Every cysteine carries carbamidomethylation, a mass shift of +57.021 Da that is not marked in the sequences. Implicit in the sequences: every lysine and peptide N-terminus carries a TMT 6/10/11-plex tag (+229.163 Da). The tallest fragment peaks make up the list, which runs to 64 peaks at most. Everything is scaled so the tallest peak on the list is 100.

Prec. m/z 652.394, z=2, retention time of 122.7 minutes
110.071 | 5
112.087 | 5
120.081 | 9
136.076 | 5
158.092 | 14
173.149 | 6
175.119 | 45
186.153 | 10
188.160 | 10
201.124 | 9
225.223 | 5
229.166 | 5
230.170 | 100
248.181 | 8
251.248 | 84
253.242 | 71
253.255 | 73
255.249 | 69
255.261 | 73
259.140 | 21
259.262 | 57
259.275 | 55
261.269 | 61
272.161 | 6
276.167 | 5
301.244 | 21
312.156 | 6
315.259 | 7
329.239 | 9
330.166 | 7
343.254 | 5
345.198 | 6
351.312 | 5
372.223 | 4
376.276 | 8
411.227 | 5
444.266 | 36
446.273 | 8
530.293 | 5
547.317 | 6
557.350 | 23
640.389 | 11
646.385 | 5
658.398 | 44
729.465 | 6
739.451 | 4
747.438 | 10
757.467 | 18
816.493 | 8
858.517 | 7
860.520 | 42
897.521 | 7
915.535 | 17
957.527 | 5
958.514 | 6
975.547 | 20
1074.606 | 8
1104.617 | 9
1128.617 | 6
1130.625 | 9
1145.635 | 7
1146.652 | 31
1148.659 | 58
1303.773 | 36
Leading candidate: VDLTVTGLTR
Assignment confidence: high
Could also be: -
Modifications: only the fixed ones | Molecular formula: C54[13C]4H103N14[15N]O18 | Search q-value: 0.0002 | Precursor neutral mass: 1302.773 Da | Order not fixed by the main ion series: none
Ions assigned: 112.087 imm. R-NH3; 158.092 y1-NH3+; 175.119 y1+; 230.170 cleaved tag; 259.140 y2-NH3+; 272.161 int. TGL; 276.167 y2+; 301.244 a1+; 312.156 int. DLT-H2O; 329.239 b1+; 330.166 int. DLT; 372.223 y3-NH3+; 444.266 b2+; 446.273 y4+; 530.293 y5-NH3+; 547.317 y5+; 557.350 b3+; 640.389 b4-H2O+; 646.385 y6+; 658.398 b4+; 739.451 b5-H2O+; 747.438 y7+; 757.467 b5+; 858.517 b6+; 860.520 y8+; 897.521 b7-H2O+; 915.535 b7+; 958.514 y9-NH3+; 975.547 y9+; 1303.773 prec+

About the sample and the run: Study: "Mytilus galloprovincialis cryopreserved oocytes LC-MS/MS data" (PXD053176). Sample origin: Mytilus galloprovincialis. Sample conditions: material: oocytes; multiplexed conditions: seawater control, DMSO 1.5 M, ethylene glycol 1.5 M, each cryoprotectant with flash freezing or monitored slow freezing; fraction: 6. Proteins were subjected to digestion with trypsin. The mass spectrometer was LTQ Orbitrap Elite.